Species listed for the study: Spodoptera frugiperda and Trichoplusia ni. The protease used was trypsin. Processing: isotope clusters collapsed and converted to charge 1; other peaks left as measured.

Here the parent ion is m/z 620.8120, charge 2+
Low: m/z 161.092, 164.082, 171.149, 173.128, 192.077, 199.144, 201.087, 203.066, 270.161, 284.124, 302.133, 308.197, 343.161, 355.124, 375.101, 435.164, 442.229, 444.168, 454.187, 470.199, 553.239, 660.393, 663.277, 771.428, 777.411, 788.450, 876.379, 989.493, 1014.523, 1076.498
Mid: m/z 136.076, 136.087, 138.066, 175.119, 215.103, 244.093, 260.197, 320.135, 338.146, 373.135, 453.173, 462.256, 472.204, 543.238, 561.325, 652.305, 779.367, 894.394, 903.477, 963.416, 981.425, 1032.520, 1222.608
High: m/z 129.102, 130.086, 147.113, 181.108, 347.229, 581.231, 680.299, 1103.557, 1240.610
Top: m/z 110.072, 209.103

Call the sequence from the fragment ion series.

Charge 2+ and m/z 620.8120 put the neutral mass of the precursor at 1239.609 Da.

The y ions, taken from the C-terminus, build up from water plus a proton (19.018):
y1 147.113: +128.095 = K
y2 260.197: +113.084 = L/I
y3 347.229: +87.032 = S
y4 462.256: +115.027 = D
y5 561.325: +99.069 = V
y6 660.393: +99.068 = V
y7 788.450: +128.057 = Q
y8 903.477: +115.027 = D
y9 1032.520: +129.043 = E
y10 1103.557: +71.037 = A
From the last y ion to the intact peptide (MH+): 137.06 = H

The b series goes from the N-terminus, and its starting value is a proton (1.007):
b2 209.103: +208.096 = a gap that could be A + H
b3 338.146: +129.043 = E
b4 453.173: +115.027 = D
b5 581.231: +128.058 = Q
b6 680.299: +99.068 = V
b7 779.367: +99.068 = V
b8 894.394: +115.027 = D
b9 981.425: +87.031 = S
Subtract the last b ion from the whole peptide (MH+, less water): 241.18 = a gap that could be K + L/I

For the matched peptide, HAEDQVVDSLK, the calculated mass is 1239.610 Da. Telling L from I takes more than these masses.

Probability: 99%
Identified fragments: 110.072: imm(H), 129.102: y1-H2O, 130.086: y1-NH3, 147.113: y1, 171.149: internal-VV-CO, 181.108: a2, 199.144: internal-VV, 201.087: internal-AE, 203.066: internal-DS, 209.103: b2, 215.103: internal-VD, 244.093: internal-DQ, 260.197: y2, 284.124: internal-VDS-H2O, 302.133: internal-VDS, 320.135: b3-H2O, 338.146: b3, 343.161: internal-DQV, 347.229: y3, 355.124: internal-EDQ-H2O, 373.135: internal-EDQ, 435.164: b4-H2O, 442.229: internal-DQVV, 453.173: b4, 462.256: y4, 472.204: internal-EDQV, 553.239: a5, 561.325: y5, 581.231: b5, 652.305: a6, 660.393: y6, 663.277: b6-NH3, 680.299: b6, 771.428: y7-NH3, 779.367: b7, 788.450: y7, 876.379: b8-H2O, 894.394: b8, 903.477: y8, 963.416: b9-H2O, 981.425: b9, 1032.520: y9, 1076.498: b10-H2O, 1103.557: y10, 1240.610: precursor